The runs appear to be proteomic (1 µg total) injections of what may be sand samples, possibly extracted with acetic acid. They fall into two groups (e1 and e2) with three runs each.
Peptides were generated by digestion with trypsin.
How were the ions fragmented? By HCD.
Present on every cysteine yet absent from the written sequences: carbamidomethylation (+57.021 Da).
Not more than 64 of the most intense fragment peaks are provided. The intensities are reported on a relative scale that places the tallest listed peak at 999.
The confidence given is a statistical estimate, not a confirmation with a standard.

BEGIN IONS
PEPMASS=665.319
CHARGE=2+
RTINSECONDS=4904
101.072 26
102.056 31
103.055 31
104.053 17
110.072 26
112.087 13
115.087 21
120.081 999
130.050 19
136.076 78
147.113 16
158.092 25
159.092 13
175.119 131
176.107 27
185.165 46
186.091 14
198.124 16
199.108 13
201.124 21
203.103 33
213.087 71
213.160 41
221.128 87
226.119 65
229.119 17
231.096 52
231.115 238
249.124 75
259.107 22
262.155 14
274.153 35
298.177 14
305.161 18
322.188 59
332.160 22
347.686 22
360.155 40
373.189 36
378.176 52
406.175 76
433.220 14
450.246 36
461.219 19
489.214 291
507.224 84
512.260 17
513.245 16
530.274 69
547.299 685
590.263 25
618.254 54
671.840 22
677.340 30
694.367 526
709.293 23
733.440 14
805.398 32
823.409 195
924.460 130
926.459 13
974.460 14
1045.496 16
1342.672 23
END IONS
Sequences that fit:
* (pyro)-QFFTEFPQFR | 99%
Mods: cyclisation to pyroglutamate on the N-terminus
Formula: C66H84N14O16
Monoisotopic mass: 1328.6190 Da
Share of listed intensity explained: 84%
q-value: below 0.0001
Observed mass: 1328.623 Da
Peak annotations: 101.072 Q immonium | 102.056 E immonium | 112.087 R-NH3 immonium | 120.081 F immonium | 158.092 y_1-NH3 | 175.119 y_1 | 198.124 int(PQ-CO) | 203.103 int(TE-CO) | 213.087 int(TE-H2O) | 221.128 int(FT-CO) | 226.119 int(PQ) | 231.096 int(TE) | 231.115 a_2 | 249.124 int(FT) | 259.107 b_2 | 305.161 y_2-NH3 | 322.188 y_2 | 347.686 y_5(2+) | 373.189 int(FPQ) | 406.175 b_3 | 433.220 y_3-NH3 | 450.246 y_3 | 489.214 b_4-H2O | 507.224 b_4 | 530.274 y_4-NH3 | 547.299 y_4 | 618.254 b_5-H2O | 677.340 y_5-NH3 | 694.367 y_5 | 805.398 y_6-H2O | 823.409 y_6 | 924.460 y_7